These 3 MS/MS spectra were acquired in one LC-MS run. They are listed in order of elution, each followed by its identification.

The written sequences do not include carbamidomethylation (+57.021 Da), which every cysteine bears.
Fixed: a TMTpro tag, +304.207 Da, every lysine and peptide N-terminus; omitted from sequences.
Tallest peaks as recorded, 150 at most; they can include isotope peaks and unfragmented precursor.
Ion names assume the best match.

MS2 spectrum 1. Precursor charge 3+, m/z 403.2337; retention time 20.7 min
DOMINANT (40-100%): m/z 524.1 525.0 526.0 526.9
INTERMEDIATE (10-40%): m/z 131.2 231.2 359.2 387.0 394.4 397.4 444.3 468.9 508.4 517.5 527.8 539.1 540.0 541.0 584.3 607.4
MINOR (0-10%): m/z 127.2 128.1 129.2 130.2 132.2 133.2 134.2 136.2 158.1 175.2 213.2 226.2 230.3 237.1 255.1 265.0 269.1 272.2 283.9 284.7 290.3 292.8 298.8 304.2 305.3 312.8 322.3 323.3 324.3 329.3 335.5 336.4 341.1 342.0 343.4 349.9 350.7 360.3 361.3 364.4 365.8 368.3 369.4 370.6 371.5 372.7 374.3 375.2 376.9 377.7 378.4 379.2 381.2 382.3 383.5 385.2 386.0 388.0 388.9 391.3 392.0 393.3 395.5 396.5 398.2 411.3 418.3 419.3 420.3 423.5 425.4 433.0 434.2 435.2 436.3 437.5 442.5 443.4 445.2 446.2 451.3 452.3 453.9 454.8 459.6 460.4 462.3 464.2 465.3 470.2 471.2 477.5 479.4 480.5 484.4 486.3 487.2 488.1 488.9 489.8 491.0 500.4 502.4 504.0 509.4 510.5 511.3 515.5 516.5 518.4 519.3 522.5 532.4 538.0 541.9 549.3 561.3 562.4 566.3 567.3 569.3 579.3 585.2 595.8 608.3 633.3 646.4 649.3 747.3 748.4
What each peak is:
m/z 175.2: y1 +R
m/z 272.2: y2 +P
m/z 359.2: y3 +S
m/z 487.2: y4 +Q
m/z 584.3: y5 +P
m/z 747.3: y6 +Y
m/z 231.2: b1²⁺ +R
m/z 468.9: b5²⁺
m/z 517.5: b6²⁺ +P
m/z 607.4: b2-NH3
m/z 508.4: b6-H2O²⁺
m/z 397.4: p-H2O³⁺
m/z 136.2: imm Y
m/z 360.3: y3 M+1
m/z 488.1: y4 M+1
m/z 585.2: y5 M+1
m/z 608.3: b2-NH3 M+1
m/z 748.4: y6 M+1
Sequence: RYPQSPR
Confidence: high
Alternative assignments: none
Bond coverage: 6 of 6 | Neutral mass: 1206.679 Da

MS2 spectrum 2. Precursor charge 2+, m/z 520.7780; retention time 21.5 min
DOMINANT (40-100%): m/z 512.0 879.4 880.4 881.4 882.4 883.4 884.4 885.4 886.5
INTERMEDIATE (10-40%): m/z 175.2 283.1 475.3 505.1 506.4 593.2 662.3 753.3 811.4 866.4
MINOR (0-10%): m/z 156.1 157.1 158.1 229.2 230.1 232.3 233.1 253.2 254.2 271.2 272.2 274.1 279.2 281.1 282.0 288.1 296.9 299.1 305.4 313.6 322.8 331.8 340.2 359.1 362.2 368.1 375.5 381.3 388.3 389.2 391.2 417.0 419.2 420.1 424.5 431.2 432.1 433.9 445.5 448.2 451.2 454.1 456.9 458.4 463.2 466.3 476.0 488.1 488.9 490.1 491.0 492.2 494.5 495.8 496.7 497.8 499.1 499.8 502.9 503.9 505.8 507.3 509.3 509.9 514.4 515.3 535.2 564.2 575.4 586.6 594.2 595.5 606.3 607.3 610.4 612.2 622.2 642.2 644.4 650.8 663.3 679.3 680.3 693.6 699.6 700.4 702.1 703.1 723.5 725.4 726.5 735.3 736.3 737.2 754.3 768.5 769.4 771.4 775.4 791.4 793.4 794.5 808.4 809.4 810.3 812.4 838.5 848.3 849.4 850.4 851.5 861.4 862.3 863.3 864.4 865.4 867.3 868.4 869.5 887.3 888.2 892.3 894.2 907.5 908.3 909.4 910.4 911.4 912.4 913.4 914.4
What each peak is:
m/z 175.2: y1 +R
m/z 288.1: y2 +L
m/z 535.2: y4 +SC
m/z 679.3: y6 +GS
m/z 362.2: b1 +G
m/z 419.2: b2 +G
m/z 506.4: b3 +S
m/z 593.2: b4 +S
m/z 753.3: b5 +C
m/z 866.4: b6 +L
m/z 271.2: y2-NH3
m/z 431.2: y3-NH3
m/z 662.3: y6-NH3
m/z 575.4: b4-H2O
m/z 735.3: b5-H2O
m/z 736.3: b5-NH3
m/z 725.4: a5
m/z 512.0: p-H2O²⁺
m/z 420.1: b2 M+1
m/z 432.1: y3-NH3 M+1
m/z 507.3: b3 M+1
m/z 594.2: b4 M+1
m/z 663.3: y6-NH3 M+1
m/z 680.3: y6 M+1
m/z 737.2: b5-NH3 M+1
m/z 754.3: b5 M+1
m/z 867.3: b6 M+1
Sequence: GGSSCLR
Confidence: high
Alternative assignments: none
Bond coverage: 6 of 6 | Neutral mass: 1039.541 Da

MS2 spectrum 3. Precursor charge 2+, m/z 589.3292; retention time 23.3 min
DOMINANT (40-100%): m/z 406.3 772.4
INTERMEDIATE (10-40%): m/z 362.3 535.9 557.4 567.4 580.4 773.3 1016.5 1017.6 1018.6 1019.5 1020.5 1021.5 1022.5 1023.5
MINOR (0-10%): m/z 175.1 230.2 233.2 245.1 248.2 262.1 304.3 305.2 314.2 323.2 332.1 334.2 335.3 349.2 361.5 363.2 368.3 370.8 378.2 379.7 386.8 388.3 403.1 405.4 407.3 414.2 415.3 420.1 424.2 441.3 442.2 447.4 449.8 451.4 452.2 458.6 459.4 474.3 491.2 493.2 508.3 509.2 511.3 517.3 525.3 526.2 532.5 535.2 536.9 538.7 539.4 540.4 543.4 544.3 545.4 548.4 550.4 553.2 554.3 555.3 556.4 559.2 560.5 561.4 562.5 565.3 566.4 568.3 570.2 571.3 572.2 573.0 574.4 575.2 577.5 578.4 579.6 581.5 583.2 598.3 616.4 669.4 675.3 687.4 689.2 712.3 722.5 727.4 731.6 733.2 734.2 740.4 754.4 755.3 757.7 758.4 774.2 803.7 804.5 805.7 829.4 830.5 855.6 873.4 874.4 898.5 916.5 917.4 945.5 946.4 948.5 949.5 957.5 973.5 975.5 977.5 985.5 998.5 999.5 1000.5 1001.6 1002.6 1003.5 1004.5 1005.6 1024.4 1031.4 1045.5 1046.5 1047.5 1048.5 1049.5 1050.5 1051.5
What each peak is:
m/z 675.3: y7
m/z 772.4: y8 +P
m/z 386.8: y8²⁺
m/z 406.3: b1 +T
m/z 687.4: b4 +PPS
m/z 758.4: b5 +A
m/z 829.4: b6 +A
m/z 916.5: b7 +S
m/z 1003.5: b8 +S
m/z 754.4: y8-H2O
m/z 755.3: y8-NH3
m/z 378.2: a1
m/z 580.4: p-H2O²⁺
m/z 407.3: b1 M+1
m/z 773.3: y8 M+1
m/z 830.5: b6 M+1
m/z 917.4: b7 M+1
m/z 1004.5: b8 M+1
Sequence: TPPSAASSR
Confidence: high
Alternative assignments: none
Bond coverage: 7 of 8 | Neutral mass: 1176.644 Da

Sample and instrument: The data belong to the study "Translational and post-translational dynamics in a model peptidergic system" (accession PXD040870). The sample comes from Rattus norvegicus. Proteome and phosphoproteome of rat supraoptic nucleus (neuronal cell bodies) and neurointermediate lobe (axonal terminals) were compared between control rats and rats water-deprived for 48 hours. Samples were TMTpro 16-plex labelled, pooled and fractionated by high pH reversed-phase chromatography before LC-MS/MS. Conditions of this sample: strain: Sprague Dawley; material: supraoptic nucleus (neuronal cell bodies); group: treatments mixed within TMT plex: control and 48 h water deprivation; fraction: 13. The proteins were cleaved with trypsin. Which instrument and fragmentation? Orbitrap Fusion Lumos and CID. Fragment m/z values are accurate only to about 0.5.